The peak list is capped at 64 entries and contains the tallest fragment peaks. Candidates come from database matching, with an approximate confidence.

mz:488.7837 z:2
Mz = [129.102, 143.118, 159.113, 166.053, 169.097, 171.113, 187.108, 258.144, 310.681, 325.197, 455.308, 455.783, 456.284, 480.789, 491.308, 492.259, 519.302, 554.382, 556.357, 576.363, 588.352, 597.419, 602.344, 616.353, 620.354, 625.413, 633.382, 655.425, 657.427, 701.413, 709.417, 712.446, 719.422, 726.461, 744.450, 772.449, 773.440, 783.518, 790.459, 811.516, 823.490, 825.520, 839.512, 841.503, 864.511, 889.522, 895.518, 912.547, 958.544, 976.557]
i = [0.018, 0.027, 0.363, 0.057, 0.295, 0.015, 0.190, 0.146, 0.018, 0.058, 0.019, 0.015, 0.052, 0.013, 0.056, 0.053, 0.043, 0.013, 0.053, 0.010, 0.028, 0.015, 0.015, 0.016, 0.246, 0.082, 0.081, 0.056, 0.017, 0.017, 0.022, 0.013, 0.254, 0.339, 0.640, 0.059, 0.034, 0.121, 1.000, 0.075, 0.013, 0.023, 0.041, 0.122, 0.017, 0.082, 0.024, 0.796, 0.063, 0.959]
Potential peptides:
  SVAVKRAVM(ox) (99%)
Formula: C41H77N13O12S; Theoretical neutral mass: 975.5535 Da; Precursor error: -0.7 ppm; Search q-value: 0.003; Taxon: Homo sapiens; Order taken from the database: R6-A7
Labelled peaks: int. VA-CO = 143.118, a2 = 159.113, y1 = 166.053, b2-H2O = 169.097, int. VA = 171.113, b2 = 187.108, b3 = 258.144, y5 2+ = 310.681, int. AVKR = 455.308, y4 = 492.259, y5-CH4SO = 556.357, y5 = 620.354, y6-CH4SO = 655.425, b7 = 712.446, y6 = 719.422, y7-CH4SO = 726.461, y7-NH3 = 773.440, a8 = 783.518, y7 = 790.459, b8 = 811.516, y8 = 889.522, precursor = 976.557

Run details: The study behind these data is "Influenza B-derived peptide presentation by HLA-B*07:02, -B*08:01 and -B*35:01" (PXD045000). Sample from Homo sapiens. Protease: none. Mass spectrometer: Q Exactive.